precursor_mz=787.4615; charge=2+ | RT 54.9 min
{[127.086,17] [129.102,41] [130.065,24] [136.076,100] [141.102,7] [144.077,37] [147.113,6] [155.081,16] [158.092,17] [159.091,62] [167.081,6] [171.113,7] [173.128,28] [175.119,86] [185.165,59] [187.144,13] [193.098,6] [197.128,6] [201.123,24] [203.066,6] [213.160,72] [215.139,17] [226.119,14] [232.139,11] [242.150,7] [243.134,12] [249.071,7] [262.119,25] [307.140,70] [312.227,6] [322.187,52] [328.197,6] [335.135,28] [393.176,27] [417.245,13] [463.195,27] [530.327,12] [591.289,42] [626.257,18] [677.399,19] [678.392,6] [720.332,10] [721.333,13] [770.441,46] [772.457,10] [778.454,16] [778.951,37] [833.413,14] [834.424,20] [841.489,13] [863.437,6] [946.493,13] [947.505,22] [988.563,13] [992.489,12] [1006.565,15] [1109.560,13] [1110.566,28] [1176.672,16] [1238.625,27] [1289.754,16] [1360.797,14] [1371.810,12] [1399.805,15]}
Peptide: (+57.02)-RALGISSVFLQGLR [75%]
Explained peaks:
{[127.086,17] [?] [129.102,41] [?] [130.065,24] [?] [136.076,100] [?] [141.102,7] [?] [144.077,37] [?] [147.113,6] [?] [155.081,16] [?] [158.092,17] [y(1)-NH3] [159.091,62] [?] [167.081,6] [?] [171.113,7] [?] [173.128,28] [?] [175.119,86] [y(1)] [185.165,59] [?] [187.144,13] [?] [193.098,6] [?] [197.128,6] [?] [201.123,24] [?] [203.066,6] [?] [213.160,72] [?] [215.139,17] [?] [226.119,14] [?] [232.139,11] [?] [242.150,7] [?] [243.134,12] [?] [249.071,7] [?] [262.119,25] [?] [307.140,70] [?] [312.227,6] [?] [322.187,52] [?] [328.197,6] [y(3)-NH3] [335.135,28] [?] [393.176,27] [?] [417.245,13] [?] [463.195,27] [?] [530.327,12] [?] [591.289,42] [?] [626.257,18] [?] [677.399,19] [?] [678.392,6] [?] [720.332,10] [?] [721.333,13] [?] [770.441,46] [?] [772.457,10] [?] [778.454,16] [precursor-H2O++] [778.951,37] [precursor-NH3++] [833.413,14] [?] [834.424,20] [?] [841.489,13] [b(8)] [863.437,6] [?] [946.493,13] [?] [947.505,22] [?] [988.563,13] [b(9)] [992.489,12] [?] [1006.565,15] [y(9)] [1109.560,13] [?] [1110.566,28] [?] [1176.672,16] [y(11)] [1238.625,27] [?] [1289.754,16] [y(12)] [1360.797,14] [y(13)] [1371.810,12] [a(13)] [1399.805,15] [b(13)]}

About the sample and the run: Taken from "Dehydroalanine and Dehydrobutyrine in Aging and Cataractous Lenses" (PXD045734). Organism of origin: Homo sapiens. Conditions of this sample: material: lens fiber cells; extract: urea-insoluble fraction; lens region: outer nucleus. The peptides come from proteins digested with trypsin. MS instrument: Q Exactive | fragmentation: HCD.